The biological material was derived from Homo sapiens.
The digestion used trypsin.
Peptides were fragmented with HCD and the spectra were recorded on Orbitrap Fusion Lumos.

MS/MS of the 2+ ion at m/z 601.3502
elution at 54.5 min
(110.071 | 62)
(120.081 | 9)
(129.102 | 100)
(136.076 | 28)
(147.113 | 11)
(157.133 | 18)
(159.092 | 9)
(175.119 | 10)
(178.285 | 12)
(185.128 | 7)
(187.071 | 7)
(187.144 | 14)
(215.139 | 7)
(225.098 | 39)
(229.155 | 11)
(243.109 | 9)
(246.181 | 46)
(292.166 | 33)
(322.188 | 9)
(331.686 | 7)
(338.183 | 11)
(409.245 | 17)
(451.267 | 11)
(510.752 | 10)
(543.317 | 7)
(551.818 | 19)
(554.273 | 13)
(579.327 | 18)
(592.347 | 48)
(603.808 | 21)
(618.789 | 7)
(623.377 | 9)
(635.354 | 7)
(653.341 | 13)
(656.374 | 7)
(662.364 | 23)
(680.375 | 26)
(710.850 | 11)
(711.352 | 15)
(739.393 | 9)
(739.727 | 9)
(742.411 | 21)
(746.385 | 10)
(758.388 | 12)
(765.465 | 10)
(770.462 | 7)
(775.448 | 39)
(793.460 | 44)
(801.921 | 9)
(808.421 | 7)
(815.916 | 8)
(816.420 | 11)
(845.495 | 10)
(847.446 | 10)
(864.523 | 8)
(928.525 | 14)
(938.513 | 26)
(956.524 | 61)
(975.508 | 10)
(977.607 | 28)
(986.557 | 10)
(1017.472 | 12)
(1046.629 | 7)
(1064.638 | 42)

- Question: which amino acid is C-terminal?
  Valine, written V.

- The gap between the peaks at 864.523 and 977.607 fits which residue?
  The spacing of 113.084 matches leucine or isoleucine (L/I), whose residue mass is 113.084.

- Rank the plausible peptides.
  1) HSLLQTLYKV, probability 99%

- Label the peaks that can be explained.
  246.181 y2
409.245 y3
623.377 y5
864.523 y7
977.607 y8
1064.638 y9
225.098 b2
338.183 b3
451.267 b4
579.327 b5
680.375 b6
793.460 b7
956.524 b8
229.155 y2-NH3
1046.629 y9-H2O
662.364 b6-H2O
331.686 b6-H2O++
775.448 b7-H2O
938.513 b8-H2O
765.465 a7
928.525 a8
592.347 p-H2O++
187.144 int TL-CO
215.139 int TL
292.166 int YK
110.071 imm H
136.076 imm Y